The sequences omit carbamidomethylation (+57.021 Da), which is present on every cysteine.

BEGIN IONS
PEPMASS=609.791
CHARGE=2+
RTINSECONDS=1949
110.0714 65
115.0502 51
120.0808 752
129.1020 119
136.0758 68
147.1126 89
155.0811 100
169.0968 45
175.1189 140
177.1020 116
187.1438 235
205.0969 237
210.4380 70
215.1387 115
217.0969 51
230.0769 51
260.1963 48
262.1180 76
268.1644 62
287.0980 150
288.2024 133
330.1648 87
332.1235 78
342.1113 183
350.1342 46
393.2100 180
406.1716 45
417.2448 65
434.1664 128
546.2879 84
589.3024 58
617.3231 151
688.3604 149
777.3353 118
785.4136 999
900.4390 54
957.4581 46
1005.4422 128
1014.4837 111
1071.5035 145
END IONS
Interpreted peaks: y1 175.1189; y2 288.2024; y3 417.2448; y4 546.2879; y5 617.3231; y6 688.3604; y7 785.4136; y7++ 393.2100; y8 900.4390; y9 957.4581; y10 1014.4837; y11 1071.5035; b2 205.0969; b3 262.1180; b5 434.1664; a2 177.1020; a5 406.1716; internal GG 115.0502; internal PA 169.0968; internal GGD 230.0769; internal GGGD 287.0980; immonium F 120.0808
Assignment: FGGGDPAAEEIR
Certainty: 0.99
Could also be: none
Modified residues: none
Monoisotopic mass: 1217.5677 Da
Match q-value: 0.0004
From protein: Uncharacterized protein LOC116308967 (LOC116308967, A0A6P8J5F5)
Residues the ladder does not order: none

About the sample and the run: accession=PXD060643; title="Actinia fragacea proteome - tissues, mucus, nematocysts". Derived from Actinia fragacea. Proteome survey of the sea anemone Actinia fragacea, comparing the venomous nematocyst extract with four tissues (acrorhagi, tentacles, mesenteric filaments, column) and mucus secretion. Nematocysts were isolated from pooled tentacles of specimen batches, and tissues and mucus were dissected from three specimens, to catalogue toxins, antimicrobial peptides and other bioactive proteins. Sample conditions: material: nematocysts; extract: SDT buffer protein extract, trypsin digest. Protein cleavage by trypsin. These spectra were measured on Q Exactive HF.